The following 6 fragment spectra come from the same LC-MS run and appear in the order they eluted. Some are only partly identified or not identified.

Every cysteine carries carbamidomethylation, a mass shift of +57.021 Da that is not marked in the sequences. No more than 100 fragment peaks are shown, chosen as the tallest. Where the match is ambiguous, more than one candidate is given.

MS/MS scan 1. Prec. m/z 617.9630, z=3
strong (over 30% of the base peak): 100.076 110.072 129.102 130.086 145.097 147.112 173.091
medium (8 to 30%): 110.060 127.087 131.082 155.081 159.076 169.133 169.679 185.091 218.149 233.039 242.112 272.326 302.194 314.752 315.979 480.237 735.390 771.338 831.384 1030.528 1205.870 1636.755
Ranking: unassigned

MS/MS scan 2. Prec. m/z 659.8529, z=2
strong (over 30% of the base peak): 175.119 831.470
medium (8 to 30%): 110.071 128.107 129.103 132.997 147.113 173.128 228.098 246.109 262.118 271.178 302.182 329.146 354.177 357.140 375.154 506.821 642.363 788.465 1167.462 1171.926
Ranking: not identified

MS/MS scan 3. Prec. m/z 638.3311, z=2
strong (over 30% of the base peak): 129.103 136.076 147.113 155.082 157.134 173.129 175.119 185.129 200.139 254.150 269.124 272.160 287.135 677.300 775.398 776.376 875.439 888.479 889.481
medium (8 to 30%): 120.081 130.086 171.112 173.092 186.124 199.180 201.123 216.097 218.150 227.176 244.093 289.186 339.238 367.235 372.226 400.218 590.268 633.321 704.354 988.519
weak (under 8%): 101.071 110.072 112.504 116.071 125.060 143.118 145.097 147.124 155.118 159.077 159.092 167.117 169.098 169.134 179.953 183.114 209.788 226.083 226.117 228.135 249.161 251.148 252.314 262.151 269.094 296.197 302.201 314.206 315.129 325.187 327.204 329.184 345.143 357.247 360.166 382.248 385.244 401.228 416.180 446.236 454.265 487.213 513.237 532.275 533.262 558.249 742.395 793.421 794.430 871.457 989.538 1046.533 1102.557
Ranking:
1. ATNIVVSGGWDR as its M+1 isotope - high, 90%
Molecular formula: C55H87N17O18; Intensity explained: 33%; Backbone bonds with an ion: 7 of 11; Residues the ladder does not order: A1-T2, G8-D11
Peak identities: 145.097 -> a2, 155.082 -> b2-H2O, 159.092 -> Imm-W, 173.092 -> b2, 175.119 -> y1, 269.124 -> b3-H2O, 287.135 -> b3, 327.204 -> int(NIV), 329.184 -> int(TNI), 372.226 -> a4, 400.218 -> b4, 590.268 -> y5, 677.300 -> y6, 776.376 -> y7, 875.439 -> y8, 988.519 -> y9, 1102.557 -> y10
Likely interfering peptide: LASILAATNEAAK [z=2] - 147.113 -> y1, 185.129 -> b2, 218.150 -> y2, 272.160 -> b3, 289.186 -> y3, 385.244 -> b4, 532.275 -> y5, 633.321 -> y6, 704.354 -> y7, 775.398 -> y8, 888.479 -> y9

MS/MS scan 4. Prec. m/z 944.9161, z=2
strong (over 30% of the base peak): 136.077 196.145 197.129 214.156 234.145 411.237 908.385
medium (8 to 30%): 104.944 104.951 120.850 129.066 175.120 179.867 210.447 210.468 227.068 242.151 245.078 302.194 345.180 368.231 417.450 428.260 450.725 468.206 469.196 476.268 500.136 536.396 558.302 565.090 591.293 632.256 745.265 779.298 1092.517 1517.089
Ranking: unassigned

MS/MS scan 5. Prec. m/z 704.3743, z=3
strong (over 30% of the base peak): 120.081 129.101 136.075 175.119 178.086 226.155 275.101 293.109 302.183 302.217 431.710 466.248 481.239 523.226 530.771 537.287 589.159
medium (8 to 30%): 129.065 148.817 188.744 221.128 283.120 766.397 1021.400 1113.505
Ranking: no peptide assigned

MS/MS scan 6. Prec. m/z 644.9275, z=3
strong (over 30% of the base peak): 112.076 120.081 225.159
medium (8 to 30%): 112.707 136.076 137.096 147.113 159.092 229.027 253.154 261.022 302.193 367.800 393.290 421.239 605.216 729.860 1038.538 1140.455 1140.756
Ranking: no peptide assigned

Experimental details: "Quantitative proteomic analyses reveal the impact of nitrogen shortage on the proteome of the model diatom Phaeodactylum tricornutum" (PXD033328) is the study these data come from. Taxonomy: Phaeodactylum tricornutum. 20 µg protein stacked in NuPAGE gel, in-gel trypsin digestion, tip-based strong cation exchange into 4 fractions, C18 desalting; nanoLC (Reprosil C18, 140 min gradient) on Q Exactive HF, data-dependent MS/MS. Recorded for this sample: strain: Pt1 CCMP2561; material: cells; time: 7 days. Digestion: trypsin. The instrument was Q Exactive HF, and the fragmentation method was HCD.